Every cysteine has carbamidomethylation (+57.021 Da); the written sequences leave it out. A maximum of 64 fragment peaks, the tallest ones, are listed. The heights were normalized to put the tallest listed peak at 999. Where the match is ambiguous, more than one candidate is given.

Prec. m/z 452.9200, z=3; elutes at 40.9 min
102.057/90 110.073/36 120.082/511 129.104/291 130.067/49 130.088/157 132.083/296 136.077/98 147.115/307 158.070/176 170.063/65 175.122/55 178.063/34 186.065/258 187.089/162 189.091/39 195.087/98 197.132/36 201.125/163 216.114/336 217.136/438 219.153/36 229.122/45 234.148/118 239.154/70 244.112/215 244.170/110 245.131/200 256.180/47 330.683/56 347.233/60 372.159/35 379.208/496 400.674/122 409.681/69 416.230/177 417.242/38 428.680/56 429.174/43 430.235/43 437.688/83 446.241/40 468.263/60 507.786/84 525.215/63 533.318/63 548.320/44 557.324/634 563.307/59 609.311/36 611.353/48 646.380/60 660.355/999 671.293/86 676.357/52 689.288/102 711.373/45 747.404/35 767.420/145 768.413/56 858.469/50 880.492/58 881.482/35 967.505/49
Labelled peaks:
imm E 102.057
y1-H2O 129.104
y1-NH3 130.088
y1 147.115
a2 216.114
y2 234.148
b2 244.112
y3 347.233
internal VRPD 468.263
y9++ 507.786
y10-H2O++ 548.320
y10++ 557.324
y6 646.380
b6 711.373
y8 858.469
b8 881.482
Assignment: GWVRPDLGELSK - almost certain
Modifications: none
Elemental formula: C61H97N17O18
Monoisotopic mass: 1355.7197 Da
Source protein: NADH dehydrogenase [ubiquinone] 1 alpha subcomplex subunit 8 (NDUFA8, P51970)
Position in protein: 116-127
Protein's organism: Homo sapiens
Neutral mass: 1355.738 Da
Cleavage: one end was not made by the enzyme

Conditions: Biological source: Homo sapiens. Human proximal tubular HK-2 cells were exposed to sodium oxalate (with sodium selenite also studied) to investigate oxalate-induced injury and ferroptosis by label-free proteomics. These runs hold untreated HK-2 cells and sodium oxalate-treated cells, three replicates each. The sample: strain: HK-2; material: cells; treatment: sodium oxalate. The peptides result from digestion with trypsin. Instrument = Q Exactive; fragmentation = HCD.